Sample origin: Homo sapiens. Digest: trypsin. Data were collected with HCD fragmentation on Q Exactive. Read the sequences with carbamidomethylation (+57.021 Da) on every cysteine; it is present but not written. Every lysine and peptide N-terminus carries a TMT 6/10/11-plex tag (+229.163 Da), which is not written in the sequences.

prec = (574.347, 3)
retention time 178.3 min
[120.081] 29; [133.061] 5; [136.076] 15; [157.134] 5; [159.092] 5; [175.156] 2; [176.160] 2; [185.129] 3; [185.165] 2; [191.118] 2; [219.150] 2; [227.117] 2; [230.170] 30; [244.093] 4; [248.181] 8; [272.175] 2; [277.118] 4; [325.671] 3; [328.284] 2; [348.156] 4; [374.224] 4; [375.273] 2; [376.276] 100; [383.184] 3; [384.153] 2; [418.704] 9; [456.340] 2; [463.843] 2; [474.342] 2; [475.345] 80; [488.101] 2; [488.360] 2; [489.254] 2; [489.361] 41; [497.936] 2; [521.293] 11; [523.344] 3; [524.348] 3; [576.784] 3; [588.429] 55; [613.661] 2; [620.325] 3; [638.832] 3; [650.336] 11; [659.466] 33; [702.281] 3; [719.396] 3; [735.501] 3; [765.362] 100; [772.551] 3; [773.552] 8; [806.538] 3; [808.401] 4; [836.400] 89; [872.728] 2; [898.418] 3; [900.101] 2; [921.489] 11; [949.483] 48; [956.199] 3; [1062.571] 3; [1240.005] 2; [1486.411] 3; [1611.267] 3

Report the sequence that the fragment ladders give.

Neutral precursor mass: 1720.019 Da, from m/z 574.347 at charge 3+.

For the y series, read from the C-terminus and start from water plus a proton (19.018):
y1 376.276: +357.258 = K(+229.16)
y2 475.345: +99.069 = V
y3 588.429: +113.084 = L/I
y4 659.466: +71.037 = A
y5 772.551: +113.085 = L/I
Gap between the last y ion and the whole peptide (MH+): 948.48 = a stretch that the mass alone does not identify

b ladder (N-terminus first), start = proton (1.007):
b2 374.224: +373.217 = possibly G + S, after taking off the terminal +229.16
b3 521.293: +147.069 = F
b4 650.336: +129.043 = E
b5 765.362: +115.026 = D
b6 836.400: +71.038 = A
b7 949.483: +113.083 = L/I
b8 1062.571: +113.088 = L/I

The steps fix [373.217 Da]FEDALLALVK, where a mass stands for residues that they leave open. Mass does not tell L from I, so L stands for either.

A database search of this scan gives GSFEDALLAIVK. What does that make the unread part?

[+229.1629]-GS accounts for the 373.217 gap (calc. 373.216).
Its calculated mass is 1720.018 Da, and the precursor gives 1720.019.

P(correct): 0.99
Explained peaks:
120.081: imm(F)
157.134: internal AL-CO
185.129: internal AL
230.170: tag ion
277.118: internal FE
374.224: b2
376.276: y1
475.345: y2
521.293: b3
588.429: y3
650.336: b4
659.466: y4
765.362: b5
772.551: y5
808.401: a6
836.400: b6
921.489: a7
949.483: b7
1062.571: b8